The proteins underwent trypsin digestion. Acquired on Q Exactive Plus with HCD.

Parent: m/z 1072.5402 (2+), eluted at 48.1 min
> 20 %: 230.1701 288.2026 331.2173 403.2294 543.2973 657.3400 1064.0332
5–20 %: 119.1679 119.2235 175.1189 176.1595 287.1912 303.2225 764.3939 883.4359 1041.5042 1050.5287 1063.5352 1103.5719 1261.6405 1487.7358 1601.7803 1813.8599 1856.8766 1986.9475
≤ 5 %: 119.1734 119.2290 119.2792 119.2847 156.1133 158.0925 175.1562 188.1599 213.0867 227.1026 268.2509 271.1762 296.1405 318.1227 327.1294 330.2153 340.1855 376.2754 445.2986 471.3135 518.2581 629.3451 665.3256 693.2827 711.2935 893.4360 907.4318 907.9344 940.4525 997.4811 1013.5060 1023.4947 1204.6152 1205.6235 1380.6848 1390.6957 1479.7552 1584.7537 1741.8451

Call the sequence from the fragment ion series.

At charge 2+, a precursor m/z of 1072.5402 gives a neutral mass of 2143.066 Da.

y series, C-terminal residue first, counted from water plus a proton (19.018):
y1 175.1189: +156.1011 = R
y2 288.2026: +113.0837 = L/I
y3 403.2294: +115.0268 = D
y4 518.2581: +115.0287 = D
y5 665.3256: +147.0675 = F
y6 764.3939: +99.0683 = V
y7 893.4360: +129.0421 = E
y9 1103.5719: +210.1359 = a gap consistent with L/I + P
y10 1204.6152: +101.0433 = T
y11 1261.6405: +57.0253 = G
y12 1390.6957: +129.0552 = E
y13 1487.7358: +97.0401 = P
y14 1601.7803: +114.0445 = N
y16 1813.8599: +212.0796 = a gap consistent with D + P
Delta mass, final y ion to intact peptide (MH+): 330.21 = T with the terminal +229.16

Reading from the N-terminal end, the b series starts at a proton (1.007):
b1 331.2173: +330.2100 = T with the terminal +229.16
b3 543.2973: +212.0800 = a gap consistent with D + P
b4 657.3400: +114.0427 = N
b6 883.4359: +226.0959 = a gap consistent with E + P
b7 940.4525: +57.0166 = G
b8 1041.5042: +101.0517 = T
b(n) 1380.6848: +339.1806 = an unassigned stretch
b(n) 1479.7552: +99.0704 = V
b(n) 1741.8451: +262.0899 = a gap consistent with D + F, or M + M
b(n) 1856.8766: +115.0315 = D
End of the b ladder to MH+ - H2O: 269.19 = a gap consistent with L/I + R

Result: [TMT6plex]-T(212.0800 Da)NPEGT(210.1359 Da)EVFDDLR, incomplete where a mass is shown. Any L could be I.

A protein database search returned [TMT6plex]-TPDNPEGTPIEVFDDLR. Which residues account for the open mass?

The gap of 212.0800 is PD, calculated 212.080.
The gap of 210.1359 is PI, calculated 210.137.
Calculated mass 2143.064 Da; observed 2143.066 Da.

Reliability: 99%
Peak labels:
mz,ion
158.0925,y1-NH3
175.1189,y1
213.0867,internal PD
227.1026,internal PE
230.1701,intact tag
271.1762,y2-NH3
288.2026,y2
303.2225,a1
327.1294,internal PDN
331.2173,b1
340.1855,internal PIE
403.2294,y3
518.2581,y4
543.2973,b3
629.3451,a4
657.3400,b4
665.3256,y5
764.3939,y6
883.4359,b6
893.4360,y7
907.4318,y16++
907.9344,y16++ isotope
940.4525,b7
1013.5060,a8
1023.4947,b8-H2O
1041.5042,b8
1063.5352,precursor-H2O++
1064.0332,precursor-NH3++
1103.5719,y9
1204.6152,y10
1205.6235,y10 isotope
1261.6405,y11
1380.6848,b11
1390.6957,y12
1479.7552,b12
1487.7358,y13
1584.7537,y14-NH3
1601.7803,y14
1741.8451,b14
1813.8599,y16
1856.8766,b15